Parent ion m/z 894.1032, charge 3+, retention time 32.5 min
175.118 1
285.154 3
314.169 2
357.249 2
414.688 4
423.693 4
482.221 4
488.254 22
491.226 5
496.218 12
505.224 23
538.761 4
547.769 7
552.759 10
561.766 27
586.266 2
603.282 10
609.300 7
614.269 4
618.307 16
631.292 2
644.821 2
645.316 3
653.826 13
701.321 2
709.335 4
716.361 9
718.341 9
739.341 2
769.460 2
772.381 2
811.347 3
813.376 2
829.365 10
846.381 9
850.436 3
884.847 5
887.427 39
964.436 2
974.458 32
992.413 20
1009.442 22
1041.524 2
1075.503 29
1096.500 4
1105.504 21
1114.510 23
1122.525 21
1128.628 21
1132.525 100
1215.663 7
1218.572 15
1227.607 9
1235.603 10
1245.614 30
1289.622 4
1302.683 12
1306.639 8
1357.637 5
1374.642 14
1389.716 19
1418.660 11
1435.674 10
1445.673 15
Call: QHEHVSQYLLAELGTSGNLDGQQR
Match probability: 99%
Other contenders: none in contention
Modifications: none | Elemental formula: C113H178N36O40 | Share of listed intensity explained: 84% | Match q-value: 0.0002 | Order not fixed by the main ion series: Q1-V5, S6-Q7, G17-N18, G21-Q23
Fragment assignments: 1132.525: y(11), 887.427: y(8), 974.458: y(9), 1245.614: y(12), 1075.503: y(10), 561.766: b(9)^2, 505.224: b(8)^2, 1114.510: y(11)-H2O, 1009.442: b(8), 488.254: y(4), 1122.525: b(9), 1105.504: b(9)-NH3, 992.413: b(8)-NH3, 618.307: b(10)^2, 1445.673: y(14), 1218.572: b(10)-NH3, 1374.642: y(13), 653.826: b(11)^2, 496.218: b(8)-H2O^2, 1418.660: b(12)-NH3, 552.759: b(9)-H2O^2, 603.282: y(5), 1235.603: b(10), 1435.674: b(12), 1227.607: y(12)-H2O, 718.341: b(12)^2, 716.361: y(6), 846.381: b(7), 1306.639: b(11), 609.300: b(10)-H2O^2, 1357.637: y(13)-NH3, 614.269: b(5)-NH3, 1289.622: b(11)-NH3, 423.693: b(7)^2, 414.688: b(7)-H2O^2, 709.335: b(12)-H2O^2, 645.316: b(11)-NH3^2, 285.154: int GNL, 813.376: y(7)-NH3, 631.292: b(5), 644.821: b(11)-H2O^2, 314.169: int LAE, 175.118: y(1)

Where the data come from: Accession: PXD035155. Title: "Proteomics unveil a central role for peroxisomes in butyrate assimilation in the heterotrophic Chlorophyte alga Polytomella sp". The biological material was derived from Polytomella sp. SAG 198.80. Conditions of this sample: strain: SAG 198.80; material: cells; medium: HAP medium with acetate (1 gC/L); time: exponential growth phase. The proteins underwent trypsin digestion. The spectra were recorded on Q Exactive HF.